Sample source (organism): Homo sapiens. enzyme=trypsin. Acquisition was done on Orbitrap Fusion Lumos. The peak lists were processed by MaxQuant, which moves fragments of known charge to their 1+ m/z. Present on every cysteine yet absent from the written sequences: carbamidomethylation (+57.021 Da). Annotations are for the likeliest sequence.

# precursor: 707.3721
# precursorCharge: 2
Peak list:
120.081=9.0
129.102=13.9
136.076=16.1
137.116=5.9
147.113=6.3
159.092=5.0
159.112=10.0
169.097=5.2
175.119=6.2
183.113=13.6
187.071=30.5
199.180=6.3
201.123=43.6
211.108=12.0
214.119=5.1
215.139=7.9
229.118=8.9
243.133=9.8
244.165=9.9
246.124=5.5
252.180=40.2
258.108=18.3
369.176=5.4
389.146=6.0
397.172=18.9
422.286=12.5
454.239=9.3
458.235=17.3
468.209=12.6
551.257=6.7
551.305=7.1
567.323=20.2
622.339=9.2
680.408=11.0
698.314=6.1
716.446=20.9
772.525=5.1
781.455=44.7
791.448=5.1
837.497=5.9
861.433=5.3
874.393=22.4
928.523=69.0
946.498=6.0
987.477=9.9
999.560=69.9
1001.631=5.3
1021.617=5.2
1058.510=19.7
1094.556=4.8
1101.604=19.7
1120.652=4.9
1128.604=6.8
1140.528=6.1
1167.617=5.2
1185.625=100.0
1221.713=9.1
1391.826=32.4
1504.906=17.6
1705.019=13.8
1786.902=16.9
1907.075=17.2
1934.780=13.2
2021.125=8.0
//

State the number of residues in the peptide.
Number of residues: 13.

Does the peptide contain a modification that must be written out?
Yep: a heavy SILAC label on K13.

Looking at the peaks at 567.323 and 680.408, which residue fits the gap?
That is a gap of 113.085, so it matches leucine or isoleucine (L/I) (residue mass 113.084).

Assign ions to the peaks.
1185.63 = y11; 999.56 = y9; 928.52 = y8; 781.46 = y7; 201.12 = a2; 252.18 = y2; 187.07 = internal-GE; 567.32 = y5; 397.17 = b4-H2O; 258.11 = internal-GEA; 468.21 = b5-H2O; 211.11 = b2-H2O; 680.41 = y6; 454.24 = y4; 120.08 = immonium F; 229.12 = b2; 215.14 = internal-TI; 1128.60 = y10; 137.12 = y1-H2O; 1167.62 = y11-H2O

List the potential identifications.
EVGEAFTILSDPK[Label:13C(6)15N(2)]
Match confidence: firm, 99%
Not ruled out: n/a

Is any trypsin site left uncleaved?
No.

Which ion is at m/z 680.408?
m/z 680.408 is assigned as y6, that is, the last 6 residues (ILSDPK), charge 1+.